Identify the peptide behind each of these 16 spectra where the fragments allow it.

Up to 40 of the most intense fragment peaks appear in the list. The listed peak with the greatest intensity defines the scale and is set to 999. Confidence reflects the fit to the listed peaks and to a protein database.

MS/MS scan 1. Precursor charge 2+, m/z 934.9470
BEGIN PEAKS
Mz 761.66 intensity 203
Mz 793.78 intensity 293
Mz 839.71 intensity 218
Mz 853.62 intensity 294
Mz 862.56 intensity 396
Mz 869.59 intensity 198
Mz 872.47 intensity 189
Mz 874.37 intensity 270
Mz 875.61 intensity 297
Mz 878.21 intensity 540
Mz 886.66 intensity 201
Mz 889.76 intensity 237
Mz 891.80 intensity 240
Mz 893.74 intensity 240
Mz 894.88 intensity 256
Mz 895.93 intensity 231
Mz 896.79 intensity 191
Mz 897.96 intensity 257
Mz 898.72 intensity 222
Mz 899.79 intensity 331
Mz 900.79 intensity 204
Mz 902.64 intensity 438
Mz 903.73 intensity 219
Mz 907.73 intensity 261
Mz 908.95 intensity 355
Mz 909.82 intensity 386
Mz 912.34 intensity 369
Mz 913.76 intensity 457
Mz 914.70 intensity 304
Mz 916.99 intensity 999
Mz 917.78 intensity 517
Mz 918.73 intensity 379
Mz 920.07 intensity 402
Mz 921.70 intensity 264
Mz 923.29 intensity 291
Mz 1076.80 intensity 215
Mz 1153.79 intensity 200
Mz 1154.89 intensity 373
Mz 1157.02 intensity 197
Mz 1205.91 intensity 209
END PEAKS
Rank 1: unassigned

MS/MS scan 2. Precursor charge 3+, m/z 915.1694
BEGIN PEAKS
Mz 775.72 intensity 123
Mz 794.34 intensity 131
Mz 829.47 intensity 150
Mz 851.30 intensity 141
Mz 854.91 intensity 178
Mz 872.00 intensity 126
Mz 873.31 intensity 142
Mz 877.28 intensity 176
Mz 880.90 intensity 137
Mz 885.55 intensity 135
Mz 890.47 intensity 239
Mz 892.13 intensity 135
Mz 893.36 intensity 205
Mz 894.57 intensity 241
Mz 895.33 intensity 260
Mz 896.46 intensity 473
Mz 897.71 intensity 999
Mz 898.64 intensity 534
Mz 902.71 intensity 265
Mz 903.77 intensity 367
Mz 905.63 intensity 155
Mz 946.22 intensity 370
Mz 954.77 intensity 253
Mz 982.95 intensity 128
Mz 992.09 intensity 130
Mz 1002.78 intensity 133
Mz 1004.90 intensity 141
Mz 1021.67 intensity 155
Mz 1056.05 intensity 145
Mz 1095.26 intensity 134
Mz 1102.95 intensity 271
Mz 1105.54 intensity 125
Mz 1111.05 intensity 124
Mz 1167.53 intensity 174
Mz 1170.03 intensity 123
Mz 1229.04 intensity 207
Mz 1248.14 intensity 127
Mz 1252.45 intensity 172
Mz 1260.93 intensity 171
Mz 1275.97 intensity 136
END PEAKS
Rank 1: unknown

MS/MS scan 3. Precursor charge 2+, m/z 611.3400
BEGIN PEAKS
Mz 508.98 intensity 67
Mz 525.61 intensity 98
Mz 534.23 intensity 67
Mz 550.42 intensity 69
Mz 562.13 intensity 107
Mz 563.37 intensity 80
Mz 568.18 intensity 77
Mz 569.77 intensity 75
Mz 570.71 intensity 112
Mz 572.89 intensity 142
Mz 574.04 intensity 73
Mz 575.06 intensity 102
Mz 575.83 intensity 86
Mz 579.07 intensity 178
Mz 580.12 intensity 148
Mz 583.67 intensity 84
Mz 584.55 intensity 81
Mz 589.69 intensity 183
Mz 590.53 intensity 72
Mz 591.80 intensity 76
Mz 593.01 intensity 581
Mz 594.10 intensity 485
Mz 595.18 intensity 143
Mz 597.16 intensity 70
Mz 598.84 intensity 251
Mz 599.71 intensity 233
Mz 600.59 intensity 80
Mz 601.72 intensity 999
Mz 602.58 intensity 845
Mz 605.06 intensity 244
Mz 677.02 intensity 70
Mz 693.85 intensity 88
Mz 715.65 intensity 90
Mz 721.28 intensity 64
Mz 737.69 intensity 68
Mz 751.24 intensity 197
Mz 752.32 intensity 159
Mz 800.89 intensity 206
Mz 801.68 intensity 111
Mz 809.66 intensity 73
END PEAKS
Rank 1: no reliable match

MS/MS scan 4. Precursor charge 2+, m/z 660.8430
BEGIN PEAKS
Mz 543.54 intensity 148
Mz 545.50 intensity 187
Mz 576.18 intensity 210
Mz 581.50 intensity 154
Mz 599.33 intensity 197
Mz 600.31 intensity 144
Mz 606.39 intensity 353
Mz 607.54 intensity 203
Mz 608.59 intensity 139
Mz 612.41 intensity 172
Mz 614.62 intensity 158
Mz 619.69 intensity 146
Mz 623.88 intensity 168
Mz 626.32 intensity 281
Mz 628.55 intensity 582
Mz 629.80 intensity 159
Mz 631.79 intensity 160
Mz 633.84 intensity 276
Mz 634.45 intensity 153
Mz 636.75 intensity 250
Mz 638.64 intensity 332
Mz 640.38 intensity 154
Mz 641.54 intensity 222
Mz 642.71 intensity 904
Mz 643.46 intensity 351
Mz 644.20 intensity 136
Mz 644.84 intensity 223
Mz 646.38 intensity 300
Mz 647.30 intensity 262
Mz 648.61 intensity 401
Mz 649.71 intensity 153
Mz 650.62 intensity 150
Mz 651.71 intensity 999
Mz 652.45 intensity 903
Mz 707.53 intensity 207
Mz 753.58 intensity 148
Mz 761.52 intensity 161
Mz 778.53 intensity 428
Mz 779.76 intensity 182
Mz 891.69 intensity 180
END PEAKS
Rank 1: LSSAALATGNSNSK - low, 45%
Annotation:
BEGIN PEAKS
Mz 543.54 intensity 148 label b6
Mz 545.50 intensity 187 label n/a
Mz 576.18 intensity 210 label n/a
Mz 581.50 intensity 154 label n/a
Mz 599.33 intensity 197 label n/a
Mz 600.31 intensity 144 label n/a
Mz 606.39 intensity 353 label y6
Mz 607.54 intensity 203 label n/a
Mz 608.59 intensity 139 label n/a
Mz 612.41 intensity 172 label n/a
Mz 614.62 intensity 158 label b7
Mz 619.69 intensity 146 label n/a
Mz 623.88 intensity 168 label n/a
Mz 626.32 intensity 281 label n/a
Mz 628.55 intensity 582 label n/a
Mz 629.80 intensity 159 label n/a
Mz 631.79 intensity 160 label n/a
Mz 633.84 intensity 276 label n/a
Mz 634.45 intensity 153 label n/a
Mz 636.75 intensity 250 label n/a
Mz 638.64 intensity 332 label n/a
Mz 640.38 intensity 154 label n/a
Mz 641.54 intensity 222 label n/a
Mz 642.71 intensity 904 label n/a
Mz 643.46 intensity 351 label n/a
Mz 644.20 intensity 136 label n/a
Mz 644.84 intensity 223 label n/a
Mz 646.38 intensity 300 label n/a
Mz 647.30 intensity 262 label n/a
Mz 648.61 intensity 401 label n/a
Mz 649.71 intensity 153 label n/a
Mz 650.62 intensity 150 label n/a
Mz 651.71 intensity 999 label precursor-H2O++
Mz 652.45 intensity 903 label n/a
Mz 707.53 intensity 207 label y7
Mz 753.58 intensity 148 label n/a
Mz 761.52 intensity 161 label n/a
Mz 778.53 intensity 428 label y8
Mz 779.76 intensity 182 label n/a
Mz 891.69 intensity 180 label y9
END PEAKS

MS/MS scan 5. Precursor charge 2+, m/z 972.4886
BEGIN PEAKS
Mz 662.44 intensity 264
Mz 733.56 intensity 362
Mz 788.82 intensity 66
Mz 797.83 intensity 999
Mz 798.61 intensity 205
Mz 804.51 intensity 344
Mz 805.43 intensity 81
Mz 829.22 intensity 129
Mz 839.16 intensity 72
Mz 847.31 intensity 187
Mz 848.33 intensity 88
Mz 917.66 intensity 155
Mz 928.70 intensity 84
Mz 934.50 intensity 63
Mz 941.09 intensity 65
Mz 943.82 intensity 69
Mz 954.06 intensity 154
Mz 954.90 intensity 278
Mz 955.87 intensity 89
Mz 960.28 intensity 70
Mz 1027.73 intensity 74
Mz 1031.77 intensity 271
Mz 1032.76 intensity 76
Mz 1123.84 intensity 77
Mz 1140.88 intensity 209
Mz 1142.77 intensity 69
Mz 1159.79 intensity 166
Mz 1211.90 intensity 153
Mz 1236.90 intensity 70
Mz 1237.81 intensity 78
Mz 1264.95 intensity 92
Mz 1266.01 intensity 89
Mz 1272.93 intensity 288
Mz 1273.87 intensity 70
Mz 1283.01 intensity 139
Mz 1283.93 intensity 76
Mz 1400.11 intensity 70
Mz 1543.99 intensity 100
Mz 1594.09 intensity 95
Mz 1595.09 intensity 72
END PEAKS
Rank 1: none found

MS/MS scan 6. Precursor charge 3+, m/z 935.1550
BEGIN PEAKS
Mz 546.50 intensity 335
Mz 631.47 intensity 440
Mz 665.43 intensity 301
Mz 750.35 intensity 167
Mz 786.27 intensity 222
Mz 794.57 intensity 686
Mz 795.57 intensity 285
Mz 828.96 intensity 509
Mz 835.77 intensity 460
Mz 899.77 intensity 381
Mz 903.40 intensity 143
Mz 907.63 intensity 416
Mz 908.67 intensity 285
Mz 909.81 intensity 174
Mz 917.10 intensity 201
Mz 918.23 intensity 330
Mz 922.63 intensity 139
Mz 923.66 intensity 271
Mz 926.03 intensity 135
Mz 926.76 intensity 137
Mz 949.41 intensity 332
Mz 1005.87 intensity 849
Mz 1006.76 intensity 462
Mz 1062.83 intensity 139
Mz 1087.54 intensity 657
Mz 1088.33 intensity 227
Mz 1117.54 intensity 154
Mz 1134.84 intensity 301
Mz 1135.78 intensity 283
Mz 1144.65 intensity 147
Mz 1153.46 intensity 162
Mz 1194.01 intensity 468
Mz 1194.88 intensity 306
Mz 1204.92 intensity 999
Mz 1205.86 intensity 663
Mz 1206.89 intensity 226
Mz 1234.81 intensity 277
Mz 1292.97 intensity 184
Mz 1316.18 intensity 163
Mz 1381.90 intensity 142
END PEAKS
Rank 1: not identified

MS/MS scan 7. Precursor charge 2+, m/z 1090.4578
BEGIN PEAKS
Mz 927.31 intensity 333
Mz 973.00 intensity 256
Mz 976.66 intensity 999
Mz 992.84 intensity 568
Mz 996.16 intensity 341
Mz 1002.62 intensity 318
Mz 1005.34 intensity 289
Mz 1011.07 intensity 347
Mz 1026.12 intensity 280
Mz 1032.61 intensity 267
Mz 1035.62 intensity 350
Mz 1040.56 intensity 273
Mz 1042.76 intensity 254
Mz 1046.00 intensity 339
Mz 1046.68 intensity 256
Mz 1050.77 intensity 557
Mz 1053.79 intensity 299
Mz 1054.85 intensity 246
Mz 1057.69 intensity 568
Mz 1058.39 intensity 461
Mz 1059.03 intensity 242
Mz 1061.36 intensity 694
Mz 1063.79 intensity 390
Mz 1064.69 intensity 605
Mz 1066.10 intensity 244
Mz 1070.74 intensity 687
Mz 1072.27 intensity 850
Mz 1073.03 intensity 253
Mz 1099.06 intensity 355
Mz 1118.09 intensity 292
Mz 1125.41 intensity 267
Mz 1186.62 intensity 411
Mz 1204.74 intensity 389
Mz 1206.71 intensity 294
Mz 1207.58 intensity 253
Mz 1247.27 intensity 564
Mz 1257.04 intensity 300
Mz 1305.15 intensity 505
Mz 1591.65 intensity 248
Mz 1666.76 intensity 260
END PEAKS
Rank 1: SPEIDEESSTEPETSDGDQK - low, 60%
Annotation:
BEGIN PEAKS
Mz 927.31 intensity 333 label n/a
Mz 973.00 intensity 256 label n/a
Mz 976.66 intensity 999 label y9
Mz 992.84 intensity 568 label n/a
Mz 996.16 intensity 341 label n/a
Mz 1002.62 intensity 318 label n/a
Mz 1005.34 intensity 289 label n/a
Mz 1011.07 intensity 347 label n/a
Mz 1026.12 intensity 280 label n/a
Mz 1032.61 intensity 267 label n/a
Mz 1035.62 intensity 350 label n/a
Mz 1040.56 intensity 273 label n/a
Mz 1042.76 intensity 254 label n/a
Mz 1046.00 intensity 339 label n/a
Mz 1046.68 intensity 256 label n/a
Mz 1050.77 intensity 557 label n/a
Mz 1053.79 intensity 299 label n/a
Mz 1054.85 intensity 246 label n/a
Mz 1057.69 intensity 568 label n/a
Mz 1058.39 intensity 461 label n/a
Mz 1059.03 intensity 242 label n/a
Mz 1061.36 intensity 694 label n/a
Mz 1063.79 intensity 390 label n/a
Mz 1064.69 intensity 605 label n/a
Mz 1066.10 intensity 244 label n/a
Mz 1070.74 intensity 687 label n/a
Mz 1072.27 intensity 850 label n/a
Mz 1073.03 intensity 253 label n/a
Mz 1099.06 intensity 355 label n/a
Mz 1118.09 intensity 292 label n/a
Mz 1125.41 intensity 267 label n/a
Mz 1186.62 intensity 411 label b11-H2O
Mz 1204.74 intensity 389 label b11
Mz 1206.71 intensity 294 label y11
Mz 1207.58 intensity 253 label y11 13C
Mz 1247.27 intensity 564 label n/a
Mz 1257.04 intensity 300 label n/a
Mz 1305.15 intensity 505 label n/a
Mz 1591.65 intensity 248 label n/a
Mz 1666.76 intensity 260 label n/a
END PEAKS

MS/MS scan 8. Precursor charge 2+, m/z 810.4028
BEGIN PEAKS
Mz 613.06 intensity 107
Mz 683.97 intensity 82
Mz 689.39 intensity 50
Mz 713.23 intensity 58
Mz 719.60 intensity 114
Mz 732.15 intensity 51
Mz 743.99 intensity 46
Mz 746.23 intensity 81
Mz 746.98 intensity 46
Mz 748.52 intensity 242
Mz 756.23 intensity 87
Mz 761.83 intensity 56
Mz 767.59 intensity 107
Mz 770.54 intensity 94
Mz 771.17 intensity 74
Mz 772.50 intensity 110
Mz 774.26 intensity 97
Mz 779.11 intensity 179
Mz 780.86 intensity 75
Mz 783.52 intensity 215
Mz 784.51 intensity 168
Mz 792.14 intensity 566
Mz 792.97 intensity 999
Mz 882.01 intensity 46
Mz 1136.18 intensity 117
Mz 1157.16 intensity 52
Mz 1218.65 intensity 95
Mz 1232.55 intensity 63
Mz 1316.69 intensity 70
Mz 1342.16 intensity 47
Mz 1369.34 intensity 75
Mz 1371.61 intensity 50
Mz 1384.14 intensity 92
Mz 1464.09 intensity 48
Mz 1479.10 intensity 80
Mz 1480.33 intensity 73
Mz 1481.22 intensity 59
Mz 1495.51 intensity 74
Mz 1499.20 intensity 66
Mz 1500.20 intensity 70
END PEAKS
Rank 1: no reliable match

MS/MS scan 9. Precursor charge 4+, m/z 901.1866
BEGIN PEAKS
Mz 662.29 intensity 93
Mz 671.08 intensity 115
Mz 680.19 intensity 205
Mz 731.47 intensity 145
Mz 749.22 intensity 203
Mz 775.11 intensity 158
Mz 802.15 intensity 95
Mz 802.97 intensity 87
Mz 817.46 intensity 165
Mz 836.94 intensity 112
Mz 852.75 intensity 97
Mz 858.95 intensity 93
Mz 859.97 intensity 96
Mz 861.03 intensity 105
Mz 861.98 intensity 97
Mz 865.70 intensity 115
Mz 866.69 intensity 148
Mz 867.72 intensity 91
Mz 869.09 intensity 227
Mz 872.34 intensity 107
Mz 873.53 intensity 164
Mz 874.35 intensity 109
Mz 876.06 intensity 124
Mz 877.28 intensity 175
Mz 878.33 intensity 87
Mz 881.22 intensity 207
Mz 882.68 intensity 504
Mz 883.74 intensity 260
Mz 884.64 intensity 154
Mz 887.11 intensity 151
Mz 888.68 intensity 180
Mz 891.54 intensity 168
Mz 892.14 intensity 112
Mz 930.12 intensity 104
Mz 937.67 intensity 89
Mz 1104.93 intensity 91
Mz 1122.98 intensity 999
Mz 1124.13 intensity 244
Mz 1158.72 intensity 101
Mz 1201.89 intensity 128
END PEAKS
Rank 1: no peptide assigned

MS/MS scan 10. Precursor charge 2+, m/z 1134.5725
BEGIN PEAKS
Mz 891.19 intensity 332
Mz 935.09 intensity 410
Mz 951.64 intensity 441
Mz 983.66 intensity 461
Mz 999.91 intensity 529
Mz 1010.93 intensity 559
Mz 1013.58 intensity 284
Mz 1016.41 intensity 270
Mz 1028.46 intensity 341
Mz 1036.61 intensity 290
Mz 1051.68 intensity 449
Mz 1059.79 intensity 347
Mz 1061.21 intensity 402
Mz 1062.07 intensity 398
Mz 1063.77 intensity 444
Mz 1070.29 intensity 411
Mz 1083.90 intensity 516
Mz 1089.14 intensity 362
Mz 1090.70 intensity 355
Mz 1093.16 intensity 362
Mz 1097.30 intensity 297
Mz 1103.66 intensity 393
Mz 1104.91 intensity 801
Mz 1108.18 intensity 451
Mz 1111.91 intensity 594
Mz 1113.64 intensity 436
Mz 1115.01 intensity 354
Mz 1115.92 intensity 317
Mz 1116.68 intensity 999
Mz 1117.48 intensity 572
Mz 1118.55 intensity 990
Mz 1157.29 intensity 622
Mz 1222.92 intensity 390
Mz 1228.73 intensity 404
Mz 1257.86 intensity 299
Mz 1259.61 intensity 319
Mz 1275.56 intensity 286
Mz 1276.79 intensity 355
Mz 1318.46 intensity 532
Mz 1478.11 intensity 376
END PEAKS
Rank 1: no reliable match

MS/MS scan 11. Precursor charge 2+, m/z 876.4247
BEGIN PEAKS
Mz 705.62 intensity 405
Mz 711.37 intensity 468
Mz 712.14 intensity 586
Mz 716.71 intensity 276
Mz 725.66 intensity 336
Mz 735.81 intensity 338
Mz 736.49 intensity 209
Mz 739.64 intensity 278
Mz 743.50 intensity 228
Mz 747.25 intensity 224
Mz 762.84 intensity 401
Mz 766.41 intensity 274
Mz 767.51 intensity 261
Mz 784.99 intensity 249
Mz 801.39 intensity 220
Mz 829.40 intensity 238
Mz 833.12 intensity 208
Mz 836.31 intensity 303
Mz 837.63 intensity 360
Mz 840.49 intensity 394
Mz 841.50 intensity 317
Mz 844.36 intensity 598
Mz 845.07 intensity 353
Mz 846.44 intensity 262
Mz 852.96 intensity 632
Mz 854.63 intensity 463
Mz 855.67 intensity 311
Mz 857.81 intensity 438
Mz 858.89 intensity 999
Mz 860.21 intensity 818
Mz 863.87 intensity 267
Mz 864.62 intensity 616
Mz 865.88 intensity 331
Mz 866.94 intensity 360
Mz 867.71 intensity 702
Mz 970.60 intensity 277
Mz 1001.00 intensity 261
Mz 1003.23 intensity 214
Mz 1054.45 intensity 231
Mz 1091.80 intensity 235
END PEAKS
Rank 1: not identified

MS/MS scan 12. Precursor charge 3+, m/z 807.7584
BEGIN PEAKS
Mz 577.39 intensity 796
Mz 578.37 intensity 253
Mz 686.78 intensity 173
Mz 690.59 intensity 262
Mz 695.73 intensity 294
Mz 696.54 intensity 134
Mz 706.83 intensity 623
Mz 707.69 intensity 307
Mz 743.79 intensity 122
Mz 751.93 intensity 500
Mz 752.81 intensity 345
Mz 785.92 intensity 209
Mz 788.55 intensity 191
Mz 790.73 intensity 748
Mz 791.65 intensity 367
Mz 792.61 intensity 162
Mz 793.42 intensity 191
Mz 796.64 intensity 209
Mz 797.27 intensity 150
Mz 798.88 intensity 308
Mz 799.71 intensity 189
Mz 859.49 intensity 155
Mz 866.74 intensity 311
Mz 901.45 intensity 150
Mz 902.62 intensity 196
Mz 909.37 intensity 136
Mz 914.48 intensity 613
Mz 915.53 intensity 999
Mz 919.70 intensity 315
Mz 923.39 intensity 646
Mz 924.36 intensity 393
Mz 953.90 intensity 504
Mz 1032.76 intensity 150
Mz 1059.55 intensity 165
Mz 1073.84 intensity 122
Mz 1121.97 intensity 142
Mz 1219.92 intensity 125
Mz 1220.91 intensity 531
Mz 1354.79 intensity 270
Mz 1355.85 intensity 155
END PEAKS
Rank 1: FKVPDLM[Oxidation]FNPALIQTIPGM[Oxidation]EK - high, 90%
Molecular formula: C111H177N25O31S2 | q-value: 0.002
Annotation:
BEGIN PEAKS
Mz 577.39 intensity 796 label y5
Mz 578.37 intensity 253 label y5 13C
Mz 686.78 intensity 173 label b12-H2O++
Mz 690.59 intensity 262 label y6
Mz 695.73 intensity 294 label b12++
Mz 696.54 intensity 134 label n/a
Mz 706.83 intensity 623 label n/a
Mz 707.69 intensity 307 label n/a
Mz 743.79 intensity 122 label n/a
Mz 751.93 intensity 500 label b13++
Mz 752.81 intensity 345 label n/a
Mz 785.92 intensity 209 label n/a
Mz 788.55 intensity 191 label n/a
Mz 790.73 intensity 748 label n/a
Mz 791.65 intensity 367 label n/a
Mz 792.61 intensity 162 label n/a
Mz 793.42 intensity 191 label n/a
Mz 796.64 intensity 209 label n/a
Mz 797.27 intensity 150 label n/a
Mz 798.88 intensity 308 label n/a
Mz 799.71 intensity 189 label n/a
Mz 859.49 intensity 155 label n/a
Mz 866.74 intensity 311 label b15++
Mz 901.45 intensity 150 label n/a
Mz 902.62 intensity 196 label y8-NH3
Mz 909.37 intensity 136 label y16-H2O++
Mz 914.48 intensity 613 label n/a
Mz 915.53 intensity 999 label n/a
Mz 919.70 intensity 315 label y8
Mz 923.39 intensity 646 label b16++
Mz 924.36 intensity 393 label n/a
Mz 953.90 intensity 504 label n/a
Mz 1032.76 intensity 150 label y9
Mz 1059.55 intensity 165 label n/a
Mz 1073.84 intensity 122 label y19++ or b19++
Mz 1121.97 intensity 142 label n/a
Mz 1219.92 intensity 125 label n/a
Mz 1220.91 intensity 531 label n/a
Mz 1354.79 intensity 270 label n/a
Mz 1355.85 intensity 155 label n/a
END PEAKS

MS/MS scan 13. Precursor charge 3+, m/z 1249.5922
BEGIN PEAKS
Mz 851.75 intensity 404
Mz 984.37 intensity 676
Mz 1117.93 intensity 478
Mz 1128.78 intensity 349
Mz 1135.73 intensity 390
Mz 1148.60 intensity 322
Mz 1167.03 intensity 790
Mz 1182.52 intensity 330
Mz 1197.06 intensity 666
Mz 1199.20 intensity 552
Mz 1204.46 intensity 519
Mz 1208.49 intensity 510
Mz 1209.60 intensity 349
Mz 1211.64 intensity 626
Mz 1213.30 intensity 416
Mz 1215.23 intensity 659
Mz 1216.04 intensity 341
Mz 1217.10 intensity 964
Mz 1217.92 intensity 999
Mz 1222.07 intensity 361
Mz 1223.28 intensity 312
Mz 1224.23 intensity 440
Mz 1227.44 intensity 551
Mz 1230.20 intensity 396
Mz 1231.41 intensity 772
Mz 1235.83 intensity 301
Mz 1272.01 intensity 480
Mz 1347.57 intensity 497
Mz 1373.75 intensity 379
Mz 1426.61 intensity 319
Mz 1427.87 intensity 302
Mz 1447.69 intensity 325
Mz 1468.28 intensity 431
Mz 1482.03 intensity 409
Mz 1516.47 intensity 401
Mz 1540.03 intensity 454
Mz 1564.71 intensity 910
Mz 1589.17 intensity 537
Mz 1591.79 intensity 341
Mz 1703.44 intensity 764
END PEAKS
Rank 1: unidentified

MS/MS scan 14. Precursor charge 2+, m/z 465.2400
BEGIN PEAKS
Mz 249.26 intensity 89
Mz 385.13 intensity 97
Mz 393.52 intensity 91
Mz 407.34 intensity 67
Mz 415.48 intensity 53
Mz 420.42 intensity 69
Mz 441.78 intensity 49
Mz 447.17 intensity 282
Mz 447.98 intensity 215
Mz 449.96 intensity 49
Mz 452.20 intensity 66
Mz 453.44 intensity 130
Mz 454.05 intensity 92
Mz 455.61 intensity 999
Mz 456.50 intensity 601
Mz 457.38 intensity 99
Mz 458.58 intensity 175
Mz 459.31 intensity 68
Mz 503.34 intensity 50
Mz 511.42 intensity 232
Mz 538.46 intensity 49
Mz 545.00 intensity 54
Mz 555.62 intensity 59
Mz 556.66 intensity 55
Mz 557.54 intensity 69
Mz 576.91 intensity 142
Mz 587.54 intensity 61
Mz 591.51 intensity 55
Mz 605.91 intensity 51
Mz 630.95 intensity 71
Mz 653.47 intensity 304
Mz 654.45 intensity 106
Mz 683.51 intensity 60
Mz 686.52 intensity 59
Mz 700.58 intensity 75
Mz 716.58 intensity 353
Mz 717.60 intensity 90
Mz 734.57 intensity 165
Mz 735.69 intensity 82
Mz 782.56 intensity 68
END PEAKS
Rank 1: LYDYISR - low, 55%
Annotation:
BEGIN PEAKS
Mz 249.26 intensity 89 label a2
Mz 385.13 intensity 97 label n/a
Mz 393.52 intensity 91 label n/a
Mz 407.34 intensity 67 label n/a
Mz 415.48 intensity 53 label n/a
Mz 420.42 intensity 69 label n/a
Mz 441.78 intensity 49 label n/a
Mz 447.17 intensity 282 label n/a
Mz 447.98 intensity 215 label n/a
Mz 449.96 intensity 49 label n/a
Mz 452.20 intensity 66 label n/a
Mz 453.44 intensity 130 label n/a
Mz 454.05 intensity 92 label n/a
Mz 455.61 intensity 999 label n/a
Mz 456.50 intensity 601 label n/a
Mz 457.38 intensity 99 label n/a
Mz 458.58 intensity 175 label n/a
Mz 459.31 intensity 68 label n/a
Mz 503.34 intensity 50 label n/a
Mz 511.42 intensity 232 label n/a
Mz 538.46 intensity 49 label n/a
Mz 545.00 intensity 54 label n/a
Mz 555.62 intensity 59 label n/a
Mz 556.66 intensity 55 label n/a
Mz 557.54 intensity 69 label n/a
Mz 576.91 intensity 142 label n/a
Mz 587.54 intensity 61 label n/a
Mz 591.51 intensity 55 label n/a
Mz 605.91 intensity 51 label n/a
Mz 630.95 intensity 71 label n/a
Mz 653.47 intensity 304 label y5
Mz 654.45 intensity 106 label y5 13C
Mz 683.51 intensity 60 label n/a
Mz 686.52 intensity 59 label n/a
Mz 700.58 intensity 75 label n/a
Mz 716.58 intensity 353 label n/a
Mz 717.60 intensity 90 label n/a
Mz 734.57 intensity 165 label n/a
Mz 735.69 intensity 82 label n/a
Mz 782.56 intensity 68 label n/a
END PEAKS

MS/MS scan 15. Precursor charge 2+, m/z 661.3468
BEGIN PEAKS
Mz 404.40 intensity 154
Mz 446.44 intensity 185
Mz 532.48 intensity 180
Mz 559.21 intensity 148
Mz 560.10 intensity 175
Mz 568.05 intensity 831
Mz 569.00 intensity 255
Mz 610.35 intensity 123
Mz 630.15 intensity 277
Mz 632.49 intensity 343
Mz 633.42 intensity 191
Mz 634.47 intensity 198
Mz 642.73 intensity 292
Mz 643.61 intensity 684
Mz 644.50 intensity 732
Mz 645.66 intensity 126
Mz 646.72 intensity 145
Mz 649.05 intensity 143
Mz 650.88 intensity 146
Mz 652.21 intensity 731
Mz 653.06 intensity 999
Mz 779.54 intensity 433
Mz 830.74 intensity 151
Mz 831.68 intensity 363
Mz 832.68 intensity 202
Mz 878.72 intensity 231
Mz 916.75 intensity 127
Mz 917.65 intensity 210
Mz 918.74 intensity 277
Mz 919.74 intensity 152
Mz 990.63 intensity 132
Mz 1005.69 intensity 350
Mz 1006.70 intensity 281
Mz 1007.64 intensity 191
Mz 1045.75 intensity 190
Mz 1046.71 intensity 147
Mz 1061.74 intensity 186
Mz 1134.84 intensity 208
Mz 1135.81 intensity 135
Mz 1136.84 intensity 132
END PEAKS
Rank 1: none found

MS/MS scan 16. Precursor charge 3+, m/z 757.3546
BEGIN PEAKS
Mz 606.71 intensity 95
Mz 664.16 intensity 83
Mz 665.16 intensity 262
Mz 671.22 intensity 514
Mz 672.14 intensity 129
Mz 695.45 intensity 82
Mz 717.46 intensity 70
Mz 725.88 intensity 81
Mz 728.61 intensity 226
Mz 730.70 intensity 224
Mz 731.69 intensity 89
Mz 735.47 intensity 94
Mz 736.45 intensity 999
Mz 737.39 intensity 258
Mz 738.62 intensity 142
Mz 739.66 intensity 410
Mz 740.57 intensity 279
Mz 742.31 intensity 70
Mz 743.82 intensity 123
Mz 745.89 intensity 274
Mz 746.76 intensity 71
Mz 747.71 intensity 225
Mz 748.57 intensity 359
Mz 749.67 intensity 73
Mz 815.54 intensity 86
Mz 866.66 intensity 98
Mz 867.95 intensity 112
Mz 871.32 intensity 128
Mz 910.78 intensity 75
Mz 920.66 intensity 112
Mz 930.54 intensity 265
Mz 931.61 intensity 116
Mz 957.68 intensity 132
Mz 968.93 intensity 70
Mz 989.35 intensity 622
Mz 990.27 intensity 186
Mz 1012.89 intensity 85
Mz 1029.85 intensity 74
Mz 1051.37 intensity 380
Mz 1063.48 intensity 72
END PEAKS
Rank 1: NRPM[Oxidation]QGDDERYDLQLEFK - low, 55%
Annotation:
BEGIN PEAKS
Mz 606.71 intensity 95 label y9++
Mz 664.16 intensity 83 label n/a
Mz 665.16 intensity 262 label n/a
Mz 671.22 intensity 514 label y10++
Mz 672.14 intensity 129 label n/a
Mz 695.45 intensity 82 label n/a
Mz 717.46 intensity 70 label n/a
Mz 725.88 intensity 81 label n/a
Mz 728.61 intensity 226 label y11++
Mz 730.70 intensity 224 label n/a
Mz 731.69 intensity 89 label n/a
Mz 735.47 intensity 94 label n/a
Mz 736.45 intensity 999 label n/a
Mz 737.39 intensity 258 label n/a
Mz 738.62 intensity 142 label n/a
Mz 739.66 intensity 410 label n/a
Mz 740.57 intensity 279 label n/a
Mz 742.31 intensity 70 label n/a
Mz 743.82 intensity 123 label n/a
Mz 745.89 intensity 274 label n/a
Mz 746.76 intensity 71 label n/a
Mz 747.71 intensity 225 label n/a
Mz 748.57 intensity 359 label n/a
Mz 749.67 intensity 73 label n/a
Mz 815.54 intensity 86 label b7
Mz 866.66 intensity 98 label n/a
Mz 867.95 intensity 112 label b14++
Mz 871.32 intensity 128 label n/a
Mz 910.78 intensity 75 label n/a
Mz 920.66 intensity 112 label n/a
Mz 930.54 intensity 265 label b8
Mz 931.61 intensity 116 label b8 13C
Mz 957.68 intensity 132 label n/a
Mz 968.93 intensity 70 label n/a
Mz 989.35 intensity 622 label b16++
Mz 990.27 intensity 186 label n/a
Mz 1012.89 intensity 85 label n/a
Mz 1029.85 intensity 74 label n/a
Mz 1051.37 intensity 380 label n/a
Mz 1063.48 intensity 72 label n/a
END PEAKS

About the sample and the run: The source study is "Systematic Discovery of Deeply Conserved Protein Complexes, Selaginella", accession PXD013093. Sample organism: Selaginella moellendorffii. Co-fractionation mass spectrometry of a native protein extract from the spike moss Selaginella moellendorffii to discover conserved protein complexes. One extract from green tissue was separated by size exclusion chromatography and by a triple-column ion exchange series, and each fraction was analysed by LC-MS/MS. Protease used: trypsin. For these measurements the instrument was Orbitrap Fusion Lumos. Expect fragment mass errors of up to 0.5 m/z.